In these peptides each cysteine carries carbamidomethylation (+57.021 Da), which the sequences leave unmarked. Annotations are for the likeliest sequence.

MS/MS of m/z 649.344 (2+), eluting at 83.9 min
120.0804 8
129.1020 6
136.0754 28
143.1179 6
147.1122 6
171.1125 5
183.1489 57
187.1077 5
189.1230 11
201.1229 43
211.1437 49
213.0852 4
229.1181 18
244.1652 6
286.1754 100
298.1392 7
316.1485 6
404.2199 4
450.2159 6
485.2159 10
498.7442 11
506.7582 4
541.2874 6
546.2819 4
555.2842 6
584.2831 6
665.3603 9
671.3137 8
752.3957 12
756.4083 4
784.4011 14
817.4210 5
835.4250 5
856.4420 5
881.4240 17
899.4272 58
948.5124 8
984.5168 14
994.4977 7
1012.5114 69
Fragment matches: y2 (189.1230), y3 (286.1754), b2 (229.1181), b3 (316.1485), b6 (665.3603), b7 (752.3957), b8 (899.4272), b8++ (450.2159), b9 (1012.5114), b9++ (506.7582), b10++ (555.2842), y2-H2O (171.1125), b3-H2O (298.1392), b8-CH4SO (835.4250), b8-H2O (881.4240), b9-CH4SO (948.5124), b9-H2O (994.4977), b10-H2O++ (546.2819), a2 (201.1229), a9 (984.5168), internal-IP-CO (183.1489), internal-IP (211.1437), internal-HSM(ox)I (485.2159)
Suggested sequence: DLSLVHSM(ox)IPLG (firm)
Calculated monoisotopic mass: 1296.6748 Da | Share of listed intensity explained: 80% | Neutral mass: 1296.673 Da | Specificity: one end was not made by the enzyme | Stretches of unproven order: D1-L2, L4-H6, L11-G12

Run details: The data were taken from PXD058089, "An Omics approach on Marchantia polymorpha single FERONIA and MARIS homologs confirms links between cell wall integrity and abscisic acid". Organism: Marchantia polymorpha. Experimental condition: run type: fraction series; material: thallus with rhizoids; pooled conditions: Tak-1, Tak-2, Mpfer-1, Mpmri-1; extract: strong cation exchange fractionation; fraction: SCX fraction 5. For digestion, trypsin was used. The mass spectrometer used was Q Exactive Plus, with HCD as the fragmentation method.